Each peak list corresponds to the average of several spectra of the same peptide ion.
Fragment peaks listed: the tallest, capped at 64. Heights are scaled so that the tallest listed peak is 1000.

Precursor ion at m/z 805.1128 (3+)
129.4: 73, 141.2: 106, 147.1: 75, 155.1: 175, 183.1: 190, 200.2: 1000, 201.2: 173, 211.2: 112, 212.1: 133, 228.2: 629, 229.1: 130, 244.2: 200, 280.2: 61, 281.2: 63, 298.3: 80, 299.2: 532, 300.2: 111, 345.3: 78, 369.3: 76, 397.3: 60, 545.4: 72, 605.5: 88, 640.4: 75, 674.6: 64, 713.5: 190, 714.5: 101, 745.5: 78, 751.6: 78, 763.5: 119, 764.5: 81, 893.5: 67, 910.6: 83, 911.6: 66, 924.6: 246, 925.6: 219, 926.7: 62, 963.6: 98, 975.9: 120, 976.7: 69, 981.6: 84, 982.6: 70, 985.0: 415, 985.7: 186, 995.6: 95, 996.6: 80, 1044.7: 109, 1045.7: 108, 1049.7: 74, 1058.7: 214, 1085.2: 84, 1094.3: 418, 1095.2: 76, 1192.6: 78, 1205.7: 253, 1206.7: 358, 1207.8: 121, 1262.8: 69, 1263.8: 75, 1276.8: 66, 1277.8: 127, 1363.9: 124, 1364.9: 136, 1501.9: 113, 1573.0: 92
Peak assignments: 147.1 -> y1 +K; 244.2 -> y2 +P; 345.3 -> y3 +T; 545.4 -> y5 +SL; 713.5 -> y7 +PA; 924.6 -> y9 +PN; 995.6 -> y10 +A; 1205.7 -> y12 +PL; 1276.8 -> y13 +A; 1363.9 -> y14 +S; 985.0 -> y20(2+); 228.2 -> b2 +NI; 299.2 -> b3 +A; 745.5 -> b15(2+); 211.2 -> b2-NH3; 281.2 -> b3-H2O; 200.2 -> a2; 714.5 -> y7 isotope
Suggested sequence: NIAFPSLVAHSAPLAPNPASLTPK
Match probability: 0.99
Also possible: none close
Formula: C111H177N29O31

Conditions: Sample organism: Zea mays. Fragmentation was done with HCD. Fragment tolerance: 0.5 m/z.